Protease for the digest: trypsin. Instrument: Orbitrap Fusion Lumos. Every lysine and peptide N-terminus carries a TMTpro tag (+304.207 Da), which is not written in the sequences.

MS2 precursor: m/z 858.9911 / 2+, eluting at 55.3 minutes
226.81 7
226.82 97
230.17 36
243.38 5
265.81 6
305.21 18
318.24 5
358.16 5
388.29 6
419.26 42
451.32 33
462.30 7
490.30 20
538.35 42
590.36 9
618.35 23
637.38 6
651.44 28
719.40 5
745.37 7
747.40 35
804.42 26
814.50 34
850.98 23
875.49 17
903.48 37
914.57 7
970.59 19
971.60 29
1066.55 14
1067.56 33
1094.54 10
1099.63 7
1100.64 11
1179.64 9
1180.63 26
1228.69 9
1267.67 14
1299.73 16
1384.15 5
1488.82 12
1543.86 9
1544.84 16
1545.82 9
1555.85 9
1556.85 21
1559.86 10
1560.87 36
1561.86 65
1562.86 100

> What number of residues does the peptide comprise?
The peptide is 10 residues long.

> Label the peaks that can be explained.
whole tag 305.21, b1 419.26, y1 451.32, a2 462.30, b2 490.30, y2 538.35, a3 590.36, b3 618.35, y3 651.44, a4 719.40, b4 747.40, b5 804.42, y4 814.50, a6 875.49, b6 903.48, y6 970.59, b7 1066.55, y7 1099.63, b8 1179.64

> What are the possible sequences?
- NAQEGVYLSK (0.99)

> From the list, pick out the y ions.
y1, y2, y3, y4, y6 and y7.